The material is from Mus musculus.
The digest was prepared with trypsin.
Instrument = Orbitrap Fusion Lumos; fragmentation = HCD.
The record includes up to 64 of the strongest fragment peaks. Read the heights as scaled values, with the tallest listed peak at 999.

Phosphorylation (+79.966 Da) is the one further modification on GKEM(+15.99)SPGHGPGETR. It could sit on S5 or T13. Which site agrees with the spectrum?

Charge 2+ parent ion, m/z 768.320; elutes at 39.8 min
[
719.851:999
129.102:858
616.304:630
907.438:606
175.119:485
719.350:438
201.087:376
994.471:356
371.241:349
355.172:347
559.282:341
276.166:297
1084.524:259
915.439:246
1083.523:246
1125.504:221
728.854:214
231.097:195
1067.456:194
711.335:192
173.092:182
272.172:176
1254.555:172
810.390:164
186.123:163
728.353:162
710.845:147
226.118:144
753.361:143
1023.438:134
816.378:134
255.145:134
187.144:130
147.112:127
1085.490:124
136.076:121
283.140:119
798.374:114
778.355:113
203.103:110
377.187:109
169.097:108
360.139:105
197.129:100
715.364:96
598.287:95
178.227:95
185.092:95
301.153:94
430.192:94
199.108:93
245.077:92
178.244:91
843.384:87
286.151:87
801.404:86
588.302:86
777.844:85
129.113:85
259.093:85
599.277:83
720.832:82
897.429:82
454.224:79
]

Take y5 at 559.282, y6 at 616.304 and y9 at 907.438: this evidence fits S5 and not T13. The modification is on S5: GKEM(+15.99)S(+79.97)PGHGPGETR.

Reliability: very high, 99%
Peak labels: imm R at 129.113, b2-NH3 at 169.097, y1 at 175.119, b2 at 186.123, y2 at 276.166, y7(2+) at 377.187, y9(2+) at 454.224, y5 at 559.282, y6-NH3 at 599.277, y6 at 616.304, y7 at 753.361, y8 at 810.390, y9 at 907.438